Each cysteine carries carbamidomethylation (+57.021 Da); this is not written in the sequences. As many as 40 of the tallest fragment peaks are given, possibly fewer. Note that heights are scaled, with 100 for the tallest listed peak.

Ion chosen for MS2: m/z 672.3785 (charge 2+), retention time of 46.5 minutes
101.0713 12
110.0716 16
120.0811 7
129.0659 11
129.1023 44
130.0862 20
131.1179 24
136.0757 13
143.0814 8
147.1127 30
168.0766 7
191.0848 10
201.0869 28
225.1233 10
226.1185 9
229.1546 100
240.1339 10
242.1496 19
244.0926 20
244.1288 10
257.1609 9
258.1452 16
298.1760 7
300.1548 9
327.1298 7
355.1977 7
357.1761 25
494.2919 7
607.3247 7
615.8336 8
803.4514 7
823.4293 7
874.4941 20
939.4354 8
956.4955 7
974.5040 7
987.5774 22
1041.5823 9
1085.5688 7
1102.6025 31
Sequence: IQDLAIRCVQK
Posterior probability: 99%
Alternative assignments: none close
Modified residues: only the fixed ones; Monoisotopic mass: 1342.7391 Da; Error: +2.5 ppm; Intensity explained: 48%; Backbone bonds with an ion: 6 of 10; Protein: Unconventional myosin-XVIIIa (Myo18a, Q9JMH9); Position in protein: 1209-1219; Neutral mass: 1342.742 Da; Order not fixed by the main ion series: I6-Q10
Explained peaks: 101.0713 is imm(Q), 129.1023 is y(1)-H2O, 130.0862 is y(1)-NH3, 147.1127 is y(1), 225.1233 is b(2)-NH3, 242.1496 is b(2), 257.1609 is y(2)-H2O, 258.1452 is y(2)-NH3, 300.1548 is DLA internal, 357.1761 is b(3), 494.2919 is y(8)++, 607.3247 is y(10)-NH3++, 615.8336 is y(10)++, 803.4514 is y(6), 874.4941 is y(7), 987.5774 is y(8), 1085.5688 is y(9)-NH3, 1102.6025 is y(9)

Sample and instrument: The origin of the sample is Mus musculus. Sample conditions: fraction: SAX fraction pH 11. Enzyme used for proteolysis: trypsin. For these spectra the fragmentation method was HCD.